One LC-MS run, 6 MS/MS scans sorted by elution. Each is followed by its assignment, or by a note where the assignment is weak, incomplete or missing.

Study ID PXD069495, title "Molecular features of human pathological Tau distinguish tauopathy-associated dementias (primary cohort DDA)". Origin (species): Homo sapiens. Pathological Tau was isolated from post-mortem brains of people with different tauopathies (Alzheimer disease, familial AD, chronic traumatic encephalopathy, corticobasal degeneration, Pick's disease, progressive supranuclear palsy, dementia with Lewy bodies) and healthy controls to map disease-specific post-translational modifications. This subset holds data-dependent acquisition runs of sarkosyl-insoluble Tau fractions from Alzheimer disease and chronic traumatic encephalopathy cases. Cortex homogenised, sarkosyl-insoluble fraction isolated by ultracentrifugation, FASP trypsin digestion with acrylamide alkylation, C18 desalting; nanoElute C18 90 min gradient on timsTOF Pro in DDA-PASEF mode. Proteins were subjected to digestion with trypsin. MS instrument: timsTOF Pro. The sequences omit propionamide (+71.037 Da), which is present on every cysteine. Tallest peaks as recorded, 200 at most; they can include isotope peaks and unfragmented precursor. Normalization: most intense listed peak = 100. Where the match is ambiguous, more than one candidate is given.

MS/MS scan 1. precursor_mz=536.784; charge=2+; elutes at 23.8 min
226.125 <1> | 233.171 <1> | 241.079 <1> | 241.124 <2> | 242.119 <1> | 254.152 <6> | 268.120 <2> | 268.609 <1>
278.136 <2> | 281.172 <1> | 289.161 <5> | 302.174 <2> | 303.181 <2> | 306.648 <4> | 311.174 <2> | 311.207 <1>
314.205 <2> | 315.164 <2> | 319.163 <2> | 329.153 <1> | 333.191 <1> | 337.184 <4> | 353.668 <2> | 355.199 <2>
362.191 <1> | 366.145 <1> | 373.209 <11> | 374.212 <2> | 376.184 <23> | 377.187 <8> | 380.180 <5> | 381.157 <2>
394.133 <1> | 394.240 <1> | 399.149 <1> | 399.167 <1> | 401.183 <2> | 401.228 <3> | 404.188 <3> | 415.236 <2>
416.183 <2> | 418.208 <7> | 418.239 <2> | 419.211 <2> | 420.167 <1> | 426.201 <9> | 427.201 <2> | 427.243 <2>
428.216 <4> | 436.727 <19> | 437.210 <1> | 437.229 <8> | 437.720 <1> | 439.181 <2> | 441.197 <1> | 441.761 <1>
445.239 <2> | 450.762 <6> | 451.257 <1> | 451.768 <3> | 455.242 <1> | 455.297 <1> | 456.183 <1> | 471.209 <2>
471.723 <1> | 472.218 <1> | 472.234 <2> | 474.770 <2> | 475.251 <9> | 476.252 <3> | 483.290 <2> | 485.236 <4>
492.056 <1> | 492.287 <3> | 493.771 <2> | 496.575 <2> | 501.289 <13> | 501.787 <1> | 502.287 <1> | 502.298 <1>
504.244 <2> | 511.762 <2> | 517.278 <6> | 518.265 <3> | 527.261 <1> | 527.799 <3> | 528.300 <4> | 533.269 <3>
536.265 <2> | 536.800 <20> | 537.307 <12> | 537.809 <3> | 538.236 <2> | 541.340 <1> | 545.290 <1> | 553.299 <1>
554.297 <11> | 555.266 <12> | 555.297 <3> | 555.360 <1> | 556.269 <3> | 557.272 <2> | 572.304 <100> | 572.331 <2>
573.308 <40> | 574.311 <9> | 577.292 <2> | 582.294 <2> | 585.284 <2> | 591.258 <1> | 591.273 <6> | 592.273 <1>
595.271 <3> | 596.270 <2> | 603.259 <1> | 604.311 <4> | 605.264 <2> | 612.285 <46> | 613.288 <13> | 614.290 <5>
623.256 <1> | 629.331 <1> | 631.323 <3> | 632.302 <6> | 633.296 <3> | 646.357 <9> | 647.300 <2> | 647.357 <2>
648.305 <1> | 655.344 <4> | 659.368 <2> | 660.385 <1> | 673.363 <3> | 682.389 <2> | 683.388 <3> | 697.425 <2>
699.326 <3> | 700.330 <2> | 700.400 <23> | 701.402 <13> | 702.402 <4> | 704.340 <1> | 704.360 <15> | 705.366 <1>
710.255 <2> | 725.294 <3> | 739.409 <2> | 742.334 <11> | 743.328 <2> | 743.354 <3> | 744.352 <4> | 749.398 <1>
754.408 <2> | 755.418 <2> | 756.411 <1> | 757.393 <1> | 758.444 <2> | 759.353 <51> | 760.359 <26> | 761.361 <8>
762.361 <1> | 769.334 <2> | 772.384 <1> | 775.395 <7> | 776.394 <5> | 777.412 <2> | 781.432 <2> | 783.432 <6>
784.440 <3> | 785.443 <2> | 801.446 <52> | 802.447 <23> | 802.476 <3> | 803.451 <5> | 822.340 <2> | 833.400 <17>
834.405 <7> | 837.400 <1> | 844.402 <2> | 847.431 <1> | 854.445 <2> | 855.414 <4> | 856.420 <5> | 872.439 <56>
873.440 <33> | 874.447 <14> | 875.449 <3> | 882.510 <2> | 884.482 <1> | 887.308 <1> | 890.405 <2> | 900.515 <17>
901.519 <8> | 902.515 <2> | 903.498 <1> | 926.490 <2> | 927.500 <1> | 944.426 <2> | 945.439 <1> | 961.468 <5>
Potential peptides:
1. SILFGHENR (99%)
Mods: none
Protein match: Guanine nucleotide-binding protein subunit beta-5 (GNB5, O14775)
Position in protein: 361-369
Organism: Homo sapiens
Precursor neutral mass: 1071.553 Da
Order not fixed by the main ion series: S1-I2, N8-R9
Peak labels:
y_4++: 278.14
y_2: 289.16
y_5++: 306.65
b_3: 314.21
y_6++: 380.18
y_3-NH3: 401.18
y_3: 418.21
y_3 iso1: 419.21
y_7-NH3++: 428.22
y_7++: 436.73
y_7++ iso1: 437.23
internal LFGH: 455.24
y_4: 555.27
y_4 iso1: 556.27
y_4 iso2: 557.27
y_5: 612.29
y_5 iso1: 613.29
y_5 iso2: 614.29
b_6: 655.34
y_6-NH3: 742.33
y_6: 759.35
y_6 iso1: 760.36
y_6 iso2: 761.36
y_6 iso3: 762.36
y_7-NH3: 855.41
y_7: 872.44
y_7 iso1: 873.44
y_7 iso2: 874.45
y_7 iso3: 875.45

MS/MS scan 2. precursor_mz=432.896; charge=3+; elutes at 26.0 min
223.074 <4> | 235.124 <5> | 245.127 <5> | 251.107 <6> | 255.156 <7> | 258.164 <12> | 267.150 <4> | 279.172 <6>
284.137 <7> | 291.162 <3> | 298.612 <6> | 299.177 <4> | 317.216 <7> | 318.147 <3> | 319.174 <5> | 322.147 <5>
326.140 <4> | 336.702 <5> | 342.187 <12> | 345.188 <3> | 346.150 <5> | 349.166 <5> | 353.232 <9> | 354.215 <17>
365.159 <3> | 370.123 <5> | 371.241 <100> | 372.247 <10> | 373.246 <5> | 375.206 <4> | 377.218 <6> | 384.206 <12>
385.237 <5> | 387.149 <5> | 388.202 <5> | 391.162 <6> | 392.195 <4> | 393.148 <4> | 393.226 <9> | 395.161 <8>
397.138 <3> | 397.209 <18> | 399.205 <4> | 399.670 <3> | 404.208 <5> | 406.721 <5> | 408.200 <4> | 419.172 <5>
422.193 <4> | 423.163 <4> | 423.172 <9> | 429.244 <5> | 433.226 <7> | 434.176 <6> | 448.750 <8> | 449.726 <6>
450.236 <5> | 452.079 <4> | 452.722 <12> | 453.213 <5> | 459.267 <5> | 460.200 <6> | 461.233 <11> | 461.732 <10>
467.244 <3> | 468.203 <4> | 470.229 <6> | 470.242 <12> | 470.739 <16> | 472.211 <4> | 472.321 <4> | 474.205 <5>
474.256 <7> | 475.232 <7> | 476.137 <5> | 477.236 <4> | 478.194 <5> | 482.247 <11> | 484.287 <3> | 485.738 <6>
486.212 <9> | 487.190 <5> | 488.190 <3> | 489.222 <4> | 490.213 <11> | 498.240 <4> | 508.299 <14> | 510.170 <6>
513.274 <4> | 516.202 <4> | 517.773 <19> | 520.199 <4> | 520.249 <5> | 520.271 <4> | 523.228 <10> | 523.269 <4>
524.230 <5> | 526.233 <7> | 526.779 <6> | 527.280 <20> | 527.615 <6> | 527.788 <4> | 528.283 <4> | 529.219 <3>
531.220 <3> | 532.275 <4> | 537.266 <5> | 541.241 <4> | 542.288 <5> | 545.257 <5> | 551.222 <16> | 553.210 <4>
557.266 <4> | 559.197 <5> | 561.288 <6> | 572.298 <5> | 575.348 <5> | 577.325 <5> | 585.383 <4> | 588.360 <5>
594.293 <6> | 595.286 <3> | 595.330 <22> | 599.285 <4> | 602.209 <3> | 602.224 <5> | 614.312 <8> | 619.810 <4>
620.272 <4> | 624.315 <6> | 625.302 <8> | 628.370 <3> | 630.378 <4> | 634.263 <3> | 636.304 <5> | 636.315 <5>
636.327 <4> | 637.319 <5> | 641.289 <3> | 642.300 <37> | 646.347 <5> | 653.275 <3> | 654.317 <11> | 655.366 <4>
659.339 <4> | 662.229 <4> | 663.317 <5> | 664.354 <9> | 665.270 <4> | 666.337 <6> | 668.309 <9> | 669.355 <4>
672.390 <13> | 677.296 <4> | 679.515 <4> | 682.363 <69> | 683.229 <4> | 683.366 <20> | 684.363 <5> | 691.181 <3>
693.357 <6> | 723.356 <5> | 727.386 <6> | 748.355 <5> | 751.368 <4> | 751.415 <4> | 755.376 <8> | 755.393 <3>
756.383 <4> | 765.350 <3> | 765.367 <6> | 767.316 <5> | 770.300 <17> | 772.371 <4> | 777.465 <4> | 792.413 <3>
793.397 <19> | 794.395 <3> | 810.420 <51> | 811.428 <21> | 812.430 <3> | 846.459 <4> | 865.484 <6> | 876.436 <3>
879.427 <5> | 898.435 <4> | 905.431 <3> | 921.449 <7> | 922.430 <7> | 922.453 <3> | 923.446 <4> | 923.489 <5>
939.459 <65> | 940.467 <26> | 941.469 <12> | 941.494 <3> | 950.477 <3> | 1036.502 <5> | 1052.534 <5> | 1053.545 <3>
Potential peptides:
1. FPIEQSSHPVR (99%)
Mods: none
Protein match: WD repeat-containing protein 13 (WDR13, Q9H1Z4)
Position in protein: 399-409
Organism: Homo sapiens
Precursor neutral mass: 1295.666 Da
Order not fixed by the main ion series: F1-P2, P9-R11
Peak labels:
b_2: 245.13
y_3-H2O: 353.23
y_3-NH3: 354.22
y_3: 371.24
y_3 iso1: 372.25
y_7-NH3++: 397.21
y_8-H2O++: 461.23
y_8-H2O++ iso1: 461.73
y_8++: 470.24
y_4: 508.30
y_9-H2O++: 517.77
y_9++: 526.78
y_5-H2O: 577.33
y_5: 595.33
y_6-H2O: 664.35
y_6: 682.36
y_6 iso1: 683.37
y_7-H2O: 792.41
y_7-NH3: 793.40
y_7-NH3 iso1: 794.40
y_7: 810.42
y_7 iso1: 811.43
y_7 iso2: 812.43
y_8-H2O: 921.45
y_8-NH3: 922.43
y_8-H2O iso1: 922.45
y_8: 939.46
y_8 iso1: 940.47
y_8 iso2: 941.47
y_9: 1052.53
y_9 iso1: 1053.55

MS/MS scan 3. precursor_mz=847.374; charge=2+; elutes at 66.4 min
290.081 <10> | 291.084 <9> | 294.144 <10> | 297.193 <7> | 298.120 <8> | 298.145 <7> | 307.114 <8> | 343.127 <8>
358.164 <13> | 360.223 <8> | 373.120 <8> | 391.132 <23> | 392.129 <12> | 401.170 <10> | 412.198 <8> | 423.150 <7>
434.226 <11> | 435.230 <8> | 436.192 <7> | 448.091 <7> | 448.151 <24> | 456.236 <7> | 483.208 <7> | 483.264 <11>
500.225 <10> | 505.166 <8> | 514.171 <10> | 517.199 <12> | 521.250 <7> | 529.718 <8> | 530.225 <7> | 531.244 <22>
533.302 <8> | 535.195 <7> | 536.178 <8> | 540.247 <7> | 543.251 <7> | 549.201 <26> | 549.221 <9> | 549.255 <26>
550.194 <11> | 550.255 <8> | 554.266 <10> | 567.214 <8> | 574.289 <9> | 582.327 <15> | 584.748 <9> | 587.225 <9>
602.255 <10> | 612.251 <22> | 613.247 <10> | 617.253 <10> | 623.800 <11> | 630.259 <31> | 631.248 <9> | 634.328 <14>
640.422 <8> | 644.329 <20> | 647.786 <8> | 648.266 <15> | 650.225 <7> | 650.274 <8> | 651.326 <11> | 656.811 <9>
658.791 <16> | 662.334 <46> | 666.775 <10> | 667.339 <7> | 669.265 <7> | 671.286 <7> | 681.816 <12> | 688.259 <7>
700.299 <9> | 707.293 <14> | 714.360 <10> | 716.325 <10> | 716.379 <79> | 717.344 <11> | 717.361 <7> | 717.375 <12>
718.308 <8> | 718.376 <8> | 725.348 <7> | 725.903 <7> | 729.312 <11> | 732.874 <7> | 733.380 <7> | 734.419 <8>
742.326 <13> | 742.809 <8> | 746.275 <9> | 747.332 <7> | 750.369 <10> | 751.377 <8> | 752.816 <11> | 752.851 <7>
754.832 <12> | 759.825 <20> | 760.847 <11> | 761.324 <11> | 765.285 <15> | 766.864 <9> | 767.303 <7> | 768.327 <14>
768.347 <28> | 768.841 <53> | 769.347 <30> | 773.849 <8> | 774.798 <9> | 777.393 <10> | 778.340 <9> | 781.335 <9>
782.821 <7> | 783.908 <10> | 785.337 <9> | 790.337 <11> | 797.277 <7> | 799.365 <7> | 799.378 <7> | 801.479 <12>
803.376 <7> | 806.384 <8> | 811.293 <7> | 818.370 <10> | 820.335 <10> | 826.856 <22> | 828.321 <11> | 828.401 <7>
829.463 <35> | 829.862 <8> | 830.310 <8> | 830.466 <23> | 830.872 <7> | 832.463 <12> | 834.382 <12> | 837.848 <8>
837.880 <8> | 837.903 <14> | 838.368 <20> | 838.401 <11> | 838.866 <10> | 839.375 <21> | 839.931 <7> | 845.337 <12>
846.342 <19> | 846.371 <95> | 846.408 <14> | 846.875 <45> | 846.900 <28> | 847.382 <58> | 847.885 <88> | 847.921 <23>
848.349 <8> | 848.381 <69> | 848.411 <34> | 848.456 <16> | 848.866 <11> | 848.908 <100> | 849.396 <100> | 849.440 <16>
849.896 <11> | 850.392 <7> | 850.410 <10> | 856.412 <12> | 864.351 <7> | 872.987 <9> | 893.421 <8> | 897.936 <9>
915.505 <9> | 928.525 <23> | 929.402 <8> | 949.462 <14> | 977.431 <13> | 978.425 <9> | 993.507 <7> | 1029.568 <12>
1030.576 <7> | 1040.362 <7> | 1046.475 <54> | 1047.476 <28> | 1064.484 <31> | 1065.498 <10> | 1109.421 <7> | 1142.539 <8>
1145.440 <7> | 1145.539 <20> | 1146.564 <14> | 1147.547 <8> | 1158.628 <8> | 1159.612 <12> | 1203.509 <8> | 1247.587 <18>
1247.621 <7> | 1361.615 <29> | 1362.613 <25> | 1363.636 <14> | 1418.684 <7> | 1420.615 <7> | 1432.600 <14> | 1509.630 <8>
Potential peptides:
1. SACDTVD(-h2o)TWLDDTAK (85%)
Mods: dehydration on D7
Protein match: Cytoplasmic dynein 1 heavy chain 1 (DYNC1H1, Q14204)
Position in protein: 4214-4228
Organism: Homo sapiens
Precursor neutral mass: 1692.733 Da
Order not fixed by the main ion series: S1-A2, T8-W9, D12-K15
Peak labels:
y_4: 434.23
b_4: 448.15
internal WLDD: 530.23
y_5-H2O: 531.24
b_5: 549.20
y_5: 549.26
y_5 iso1: 550.26
y_11++: 623.80
b_6-H2O: 630.26
y_6-H2O: 644.33
b_6: 648.27
y_6: 662.33
y_13-NH3++: 759.83
y_13++: 768.35
b_8-H2O: 828.32
precursor-H2O++: 838.37
precursor-H2O++ iso1: 838.87
y_8: 949.46
y_9: 1046.48
y_9 iso1: 1047.48
y_10: 1145.54
y_12: 1361.62
y_12 iso1: 1362.61

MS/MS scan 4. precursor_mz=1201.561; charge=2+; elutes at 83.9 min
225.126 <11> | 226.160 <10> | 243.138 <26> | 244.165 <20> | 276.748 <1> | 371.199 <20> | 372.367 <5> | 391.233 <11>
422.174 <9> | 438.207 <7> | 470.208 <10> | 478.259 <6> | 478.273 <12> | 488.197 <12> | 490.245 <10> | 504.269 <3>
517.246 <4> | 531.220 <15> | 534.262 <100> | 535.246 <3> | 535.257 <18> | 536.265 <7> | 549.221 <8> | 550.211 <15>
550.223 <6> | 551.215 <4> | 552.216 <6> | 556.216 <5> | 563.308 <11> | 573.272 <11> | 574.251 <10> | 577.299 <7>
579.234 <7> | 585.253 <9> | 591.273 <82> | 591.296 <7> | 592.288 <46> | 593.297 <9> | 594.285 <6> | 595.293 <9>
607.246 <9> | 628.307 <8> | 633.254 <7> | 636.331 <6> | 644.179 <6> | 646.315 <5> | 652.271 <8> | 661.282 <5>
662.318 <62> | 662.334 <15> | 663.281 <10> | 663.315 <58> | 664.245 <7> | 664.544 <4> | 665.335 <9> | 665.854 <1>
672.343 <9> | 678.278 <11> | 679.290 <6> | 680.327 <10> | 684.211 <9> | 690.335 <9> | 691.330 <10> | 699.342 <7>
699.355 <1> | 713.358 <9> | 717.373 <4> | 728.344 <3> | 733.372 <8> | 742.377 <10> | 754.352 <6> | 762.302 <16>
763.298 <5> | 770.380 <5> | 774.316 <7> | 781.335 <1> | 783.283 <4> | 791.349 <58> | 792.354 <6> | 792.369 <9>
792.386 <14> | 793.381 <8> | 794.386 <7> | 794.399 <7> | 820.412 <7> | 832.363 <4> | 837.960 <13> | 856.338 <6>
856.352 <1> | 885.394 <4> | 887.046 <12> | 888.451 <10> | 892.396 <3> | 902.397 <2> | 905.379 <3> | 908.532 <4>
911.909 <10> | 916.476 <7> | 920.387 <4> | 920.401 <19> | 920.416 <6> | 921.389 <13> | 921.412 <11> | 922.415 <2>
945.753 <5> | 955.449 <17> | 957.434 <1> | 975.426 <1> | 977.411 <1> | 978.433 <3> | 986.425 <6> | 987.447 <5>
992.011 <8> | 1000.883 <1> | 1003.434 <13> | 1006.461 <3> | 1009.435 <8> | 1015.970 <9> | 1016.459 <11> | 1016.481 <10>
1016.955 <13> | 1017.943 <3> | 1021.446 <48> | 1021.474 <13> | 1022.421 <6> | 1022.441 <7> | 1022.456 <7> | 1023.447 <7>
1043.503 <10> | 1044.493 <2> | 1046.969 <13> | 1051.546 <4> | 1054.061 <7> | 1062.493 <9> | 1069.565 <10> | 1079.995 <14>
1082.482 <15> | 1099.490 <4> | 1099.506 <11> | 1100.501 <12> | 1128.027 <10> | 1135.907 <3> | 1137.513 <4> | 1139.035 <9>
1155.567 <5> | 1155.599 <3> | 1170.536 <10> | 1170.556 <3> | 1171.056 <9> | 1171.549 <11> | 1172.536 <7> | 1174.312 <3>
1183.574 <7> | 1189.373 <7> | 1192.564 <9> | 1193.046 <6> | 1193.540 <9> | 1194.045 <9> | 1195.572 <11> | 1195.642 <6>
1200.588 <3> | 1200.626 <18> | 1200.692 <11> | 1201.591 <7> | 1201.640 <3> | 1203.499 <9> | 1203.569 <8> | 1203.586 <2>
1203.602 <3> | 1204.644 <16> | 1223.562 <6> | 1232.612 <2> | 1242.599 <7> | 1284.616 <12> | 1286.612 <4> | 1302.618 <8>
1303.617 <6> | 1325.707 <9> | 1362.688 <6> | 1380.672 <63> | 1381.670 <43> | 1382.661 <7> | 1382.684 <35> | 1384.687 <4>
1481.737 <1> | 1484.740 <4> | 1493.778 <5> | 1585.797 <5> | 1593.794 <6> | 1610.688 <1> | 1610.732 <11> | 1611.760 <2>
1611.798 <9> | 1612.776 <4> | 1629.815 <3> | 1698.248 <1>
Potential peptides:
1. (carb)-SLQYGAEETPLAGSYGAADSFPK (85%)
Mods: carbamylation on the N-terminus
Protein match: Ras-related GTP-binding protein C (RRAGC, Q9HB90)
Position in protein: 2-24
Organism: Homo sapiens
Precursor neutral mass: 2401.107 Da
Order not fixed by the main ion series: S1-L2, G5-E8, P10-L11, G13-S14, G16-D19, P22-K23
Peak labels:
y_2: 244.17
y_3: 391.23
y_4: 478.26
b_4-H2O: 517.25
b_4: 535.26
b_4 iso1: 536.27
y_6-H2O: 646.32
y_8: 792.39
b_8: 921.39
y_9: 955.45
y_20++: 1015.97
y_20++ iso1: 1016.48
y_21++: 1080.00
y_11-NH3: 1082.48
y_11: 1099.51
y_11 iso1: 1100.50
y_22-NH3++: 1128.03
y_12: 1170.54
y_12 iso1: 1171.55
precursor-H2O++: 1192.56
precursor-NH3++: 1193.05
precursor-NH3++ iso1: 1193.54
precursor-NH3++ iso2: 1194.05
y_14: 1380.67
y_14 iso1: 1381.67
y_14 iso2: 1382.68
y_15: 1481.74
b_15: 1610.73

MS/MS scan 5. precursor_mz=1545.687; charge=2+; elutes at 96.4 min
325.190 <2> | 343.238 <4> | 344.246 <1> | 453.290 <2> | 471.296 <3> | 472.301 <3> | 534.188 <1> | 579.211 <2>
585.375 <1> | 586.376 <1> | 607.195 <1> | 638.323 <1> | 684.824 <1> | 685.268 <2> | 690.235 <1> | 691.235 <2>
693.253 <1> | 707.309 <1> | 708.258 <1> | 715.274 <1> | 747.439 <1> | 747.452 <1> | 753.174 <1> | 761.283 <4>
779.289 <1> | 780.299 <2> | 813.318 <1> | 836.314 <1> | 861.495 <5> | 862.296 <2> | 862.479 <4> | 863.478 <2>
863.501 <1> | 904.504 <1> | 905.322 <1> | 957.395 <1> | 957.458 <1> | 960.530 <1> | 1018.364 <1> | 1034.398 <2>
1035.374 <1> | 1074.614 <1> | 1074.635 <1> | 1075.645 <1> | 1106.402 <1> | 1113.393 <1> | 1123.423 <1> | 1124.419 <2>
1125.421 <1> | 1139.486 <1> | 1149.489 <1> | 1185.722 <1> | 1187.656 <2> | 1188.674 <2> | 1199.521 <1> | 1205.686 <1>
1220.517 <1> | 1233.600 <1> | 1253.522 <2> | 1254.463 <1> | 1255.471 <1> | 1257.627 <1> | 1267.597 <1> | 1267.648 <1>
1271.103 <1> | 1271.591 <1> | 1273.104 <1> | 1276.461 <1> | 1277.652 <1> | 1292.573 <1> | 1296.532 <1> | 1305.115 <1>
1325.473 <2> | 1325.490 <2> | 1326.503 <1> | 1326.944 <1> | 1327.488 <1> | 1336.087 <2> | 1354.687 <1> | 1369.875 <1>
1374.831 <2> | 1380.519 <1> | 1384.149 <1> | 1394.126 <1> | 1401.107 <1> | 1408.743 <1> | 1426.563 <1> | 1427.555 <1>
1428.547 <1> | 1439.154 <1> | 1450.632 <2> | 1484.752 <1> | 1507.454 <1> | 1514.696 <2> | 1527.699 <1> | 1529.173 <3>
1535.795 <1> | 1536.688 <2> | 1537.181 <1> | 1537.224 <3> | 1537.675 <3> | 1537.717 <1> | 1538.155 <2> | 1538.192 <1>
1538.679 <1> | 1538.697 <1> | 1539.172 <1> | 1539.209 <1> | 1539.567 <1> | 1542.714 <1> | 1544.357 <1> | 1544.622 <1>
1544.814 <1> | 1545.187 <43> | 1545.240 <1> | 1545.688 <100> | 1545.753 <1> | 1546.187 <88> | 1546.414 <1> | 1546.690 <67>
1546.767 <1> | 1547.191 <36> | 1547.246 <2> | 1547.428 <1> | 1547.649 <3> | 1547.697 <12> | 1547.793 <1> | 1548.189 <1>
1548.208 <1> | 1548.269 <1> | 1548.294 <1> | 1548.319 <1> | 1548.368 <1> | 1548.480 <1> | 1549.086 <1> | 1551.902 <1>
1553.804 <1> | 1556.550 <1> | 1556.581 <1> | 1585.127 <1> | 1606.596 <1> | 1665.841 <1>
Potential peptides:
1. SSMDEGTAGSEAMATEEMSNLVN(deam)YIQPVK (80%)
2. SSMDEGTAGSEAMATEEMSN(deam)LVNYIQPVK (15%)
Same sequence; the site is what is uncertain.
Protein match: 1-phosphatidylinositol 4,5-bisphosphate phosphodiesterase beta-1 (PLCB1, Q9NQ66)
Position in protein: 523-551
Organism: Homo sapiens
Precursor neutral mass: 3089.359 Da
Peak labels, assuming the first:
internal QPV: 325.19
y_3: 343.24
y_4: 471.30
a_6: 579.21
b_6: 607.20
b_7-H2O: 690.24
b_7: 708.26
y_6: 747.44
b_8-H2O: 761.28
b_8: 779.29
b_9: 836.31
y_7: 862.48
y_7 iso1: 863.48
b_10-H2O: 905.32
b_11-H2O: 1034.40
y_9: 1074.64
y_9 iso1: 1075.65
b_12: 1123.42
y_23-H2O++: 1233.60
b_13: 1254.46
y_24++: 1271.10
b_14: 1325.49
b_14 iso1: 1326.50
y_26-H2O++: 1384.15
b_15: 1426.56
y_13: 1535.80
precursor-H2O++: 1536.69
precursor-H2O++ iso1: 1537.18
precursor++: 1545.69
precursor++ iso1: 1546.19
precursor++ iso2: 1546.69
precursor++ iso3: 1547.19

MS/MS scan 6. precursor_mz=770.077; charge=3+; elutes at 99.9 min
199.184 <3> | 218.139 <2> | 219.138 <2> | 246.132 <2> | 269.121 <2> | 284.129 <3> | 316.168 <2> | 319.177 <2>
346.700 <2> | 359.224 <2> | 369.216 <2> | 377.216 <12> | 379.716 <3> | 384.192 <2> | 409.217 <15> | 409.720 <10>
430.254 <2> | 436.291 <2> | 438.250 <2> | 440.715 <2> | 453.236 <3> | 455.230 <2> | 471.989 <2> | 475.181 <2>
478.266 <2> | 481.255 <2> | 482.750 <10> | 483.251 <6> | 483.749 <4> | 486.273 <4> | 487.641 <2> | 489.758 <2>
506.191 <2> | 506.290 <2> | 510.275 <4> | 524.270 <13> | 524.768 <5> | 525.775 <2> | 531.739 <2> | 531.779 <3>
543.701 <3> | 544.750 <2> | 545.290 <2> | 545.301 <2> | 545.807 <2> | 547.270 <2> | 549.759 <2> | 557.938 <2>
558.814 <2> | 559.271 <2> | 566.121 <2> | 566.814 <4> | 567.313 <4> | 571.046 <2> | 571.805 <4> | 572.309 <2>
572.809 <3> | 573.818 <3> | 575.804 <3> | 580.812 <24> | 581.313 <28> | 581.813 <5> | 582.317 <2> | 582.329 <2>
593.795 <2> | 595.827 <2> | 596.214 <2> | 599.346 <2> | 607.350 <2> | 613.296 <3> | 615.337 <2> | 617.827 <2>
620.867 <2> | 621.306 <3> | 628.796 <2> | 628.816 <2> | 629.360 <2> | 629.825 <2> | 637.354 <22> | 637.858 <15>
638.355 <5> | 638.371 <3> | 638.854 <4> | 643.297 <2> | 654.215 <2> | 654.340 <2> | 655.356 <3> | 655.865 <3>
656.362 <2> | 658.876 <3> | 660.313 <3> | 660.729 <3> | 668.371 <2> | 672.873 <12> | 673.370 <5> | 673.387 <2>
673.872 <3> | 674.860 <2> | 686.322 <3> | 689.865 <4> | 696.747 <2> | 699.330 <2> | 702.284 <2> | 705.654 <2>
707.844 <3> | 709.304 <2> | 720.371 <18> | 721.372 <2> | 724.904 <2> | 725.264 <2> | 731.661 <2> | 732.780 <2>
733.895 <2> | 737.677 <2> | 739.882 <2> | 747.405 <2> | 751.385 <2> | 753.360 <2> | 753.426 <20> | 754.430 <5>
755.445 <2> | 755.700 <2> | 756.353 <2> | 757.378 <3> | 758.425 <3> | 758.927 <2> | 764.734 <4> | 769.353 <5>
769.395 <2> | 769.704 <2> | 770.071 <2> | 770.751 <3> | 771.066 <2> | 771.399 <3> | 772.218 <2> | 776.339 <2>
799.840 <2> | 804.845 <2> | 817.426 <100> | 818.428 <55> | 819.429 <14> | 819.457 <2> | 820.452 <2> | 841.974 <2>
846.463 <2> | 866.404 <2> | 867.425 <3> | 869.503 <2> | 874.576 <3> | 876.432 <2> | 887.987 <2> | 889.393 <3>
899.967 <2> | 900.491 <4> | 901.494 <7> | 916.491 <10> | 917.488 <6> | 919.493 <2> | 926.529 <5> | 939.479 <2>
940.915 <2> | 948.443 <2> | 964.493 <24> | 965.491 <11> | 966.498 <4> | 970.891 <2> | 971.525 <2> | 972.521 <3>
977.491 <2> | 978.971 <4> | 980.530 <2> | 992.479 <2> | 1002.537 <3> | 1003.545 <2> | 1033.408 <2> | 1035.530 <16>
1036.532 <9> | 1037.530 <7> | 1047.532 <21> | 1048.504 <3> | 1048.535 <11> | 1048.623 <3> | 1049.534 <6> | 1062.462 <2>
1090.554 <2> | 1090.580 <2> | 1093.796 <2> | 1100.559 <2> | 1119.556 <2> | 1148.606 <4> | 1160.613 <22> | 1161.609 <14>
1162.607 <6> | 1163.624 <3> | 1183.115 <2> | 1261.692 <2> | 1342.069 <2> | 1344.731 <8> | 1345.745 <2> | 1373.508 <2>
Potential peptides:
1. ASPIHPDVVMLIAFPGDILM(ox)R (75%)
2. ASPIHPDVVMLIAFP(ox)GDILMR (15%)
Same sequence; the site is what is uncertain.
Protein match: Excitatory amino acid transporter 2 (SLC1A2, P43004)
Position in protein: 67-87
Organism: Homo sapiens
Precursor neutral mass: 2307.209 Da
Peak labels, assuming the first:
internal AFP: 316.17
b_4: 369.22
b_8++: 409.22
b_8++ iso1: 409.72
y_8++: 482.75
y_8++ iso1: 483.25
y_8++ iso2: 483.75
b_10++: 524.27
b_10++ iso1: 524.77
b_11-H2O++: 571.81
b_11-H2O++ iso1: 572.31
b_11++: 580.81
b_11++ iso1: 581.31
b_11++ iso2: 581.81
b_11++ iso3: 582.32
b_12++: 637.35
b_12++ iso1: 637.86
b_12++ iso2: 638.36
b_12++ iso3: 638.85
b_13++: 672.87
b_13++ iso1: 673.37
b_13++ iso2: 673.87
y_6: 720.37
y_6 iso1: 721.37
y_7-CH4SO: 753.43
y_7-CH4SO iso1: 754.43
b_8: 817.43
b_8 iso1: 818.43
b_8 iso2: 819.43
y_8-CH4SO: 900.49
b_9: 916.49
b_9 iso1: 917.49
y_8: 964.49
y_8 iso1: 965.49
y_8 iso2: 966.50
y_9: 1035.53
y_9 iso1: 1036.53
y_9 iso2: 1037.53
b_10: 1047.53
b_10 iso1: 1048.54
b_10 iso2: 1049.53
y_10: 1148.61
b_11: 1160.61
b_11 iso1: 1161.61
b_11 iso2: 1162.61
y_11: 1261.69
b_13: 1344.73
b_13 iso1: 1345.75